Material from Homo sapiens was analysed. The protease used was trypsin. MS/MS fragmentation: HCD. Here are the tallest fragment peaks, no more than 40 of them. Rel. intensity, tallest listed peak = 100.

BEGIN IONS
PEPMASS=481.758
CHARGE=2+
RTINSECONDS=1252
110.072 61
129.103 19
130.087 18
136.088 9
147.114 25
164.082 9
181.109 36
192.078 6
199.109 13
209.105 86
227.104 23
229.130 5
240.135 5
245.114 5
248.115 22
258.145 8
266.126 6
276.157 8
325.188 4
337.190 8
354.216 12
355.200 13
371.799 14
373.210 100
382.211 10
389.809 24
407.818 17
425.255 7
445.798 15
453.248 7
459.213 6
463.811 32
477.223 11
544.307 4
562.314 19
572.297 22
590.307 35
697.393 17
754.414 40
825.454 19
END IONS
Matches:
1) HAGPGGLPEK 0.99
PTMs: none; Calculated monoisotopic mass: 961.4981 Da; Bonds covered: 7 of 9; Source protein: Zinc transporter ZIP5 (SLC39A5, Q6ZMH5); Precursor neutral mass: 961.501 Da
Marked peaks:
imm. H	110.07
y1-H2O	129.10
y1-NH3	130.09
y1	147.11
a2	181.11
int(PE-CO)	199.11
b2	209.11
int(PE)	227.10
b3-H2O	248.12
y2-H2O	258.15
b3	266.13
y2	276.16
int(PGGL)	325.19
y3-H2O	355.20
y3	373.21
b6-H2O	459.21
b6	477.22
a7	562.31
b7-H2O	572.30
b7	590.31
y7	697.39
y8	754.41
y9	825.45